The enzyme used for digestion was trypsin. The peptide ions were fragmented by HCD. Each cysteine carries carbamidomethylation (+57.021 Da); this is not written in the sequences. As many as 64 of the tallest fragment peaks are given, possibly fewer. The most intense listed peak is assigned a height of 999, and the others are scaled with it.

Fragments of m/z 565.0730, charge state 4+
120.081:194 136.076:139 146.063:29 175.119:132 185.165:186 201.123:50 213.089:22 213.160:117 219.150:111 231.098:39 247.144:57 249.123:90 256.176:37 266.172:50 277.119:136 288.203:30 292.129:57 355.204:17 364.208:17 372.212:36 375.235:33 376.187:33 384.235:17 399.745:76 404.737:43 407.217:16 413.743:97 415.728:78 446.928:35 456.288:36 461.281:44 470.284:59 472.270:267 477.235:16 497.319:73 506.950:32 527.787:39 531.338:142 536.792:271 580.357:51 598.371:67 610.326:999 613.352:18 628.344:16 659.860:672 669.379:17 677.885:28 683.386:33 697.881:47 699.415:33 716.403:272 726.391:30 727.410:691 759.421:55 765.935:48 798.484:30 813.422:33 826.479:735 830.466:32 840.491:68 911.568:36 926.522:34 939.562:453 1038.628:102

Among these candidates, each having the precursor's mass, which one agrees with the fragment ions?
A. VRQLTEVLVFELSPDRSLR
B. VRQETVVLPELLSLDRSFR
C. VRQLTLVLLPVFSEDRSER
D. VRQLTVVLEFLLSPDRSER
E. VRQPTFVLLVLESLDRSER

VRQLTEVLVFELSPDRSLR, choice A. Matched ions (b and y): 26 for A, 3 for B, 7 for C, 11 for D and 4 for E.

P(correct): 99%
Peak assignments: 120.081 b2-NH3++, 175.119 y1, 185.165 int. VL-CO, 201.123 int. LS, 213.089 int. PD, 213.160 int. VL, 219.150 int. VF-CO, 231.098 int. TE, 247.144 int. VF, 249.123 int. FE-CO, 256.176 b2, 266.172 y4++, 277.119 int. FE, 288.203 y2, 355.204 b6-H2O++, 364.208 b6++, 372.212 y6++, 375.235 y3, 376.187 int. VFE, 384.235 b3, 404.737 b7-H2O++, 407.217 y10+++, 413.743 b7++, 415.728 y7++, 461.281 b8-H2O++, 470.284 b8++, 472.270 y8++, 477.235 int. FELS, 497.319 b4, 527.787 y9-H2O++, 531.338 y4, 536.792 y9++, 580.357 b5-H2O, 598.371 b5, 610.326 y10++, 659.860 y11++, 699.415 a6, 716.403 y12++, 726.391 y6-NH3, 727.410 b6, 765.935 y13++, 798.484 a7, 813.422 y7-NH3, 826.479 b7, 830.466 y14++, 911.568 a8, 939.562 b8, 1038.628 b9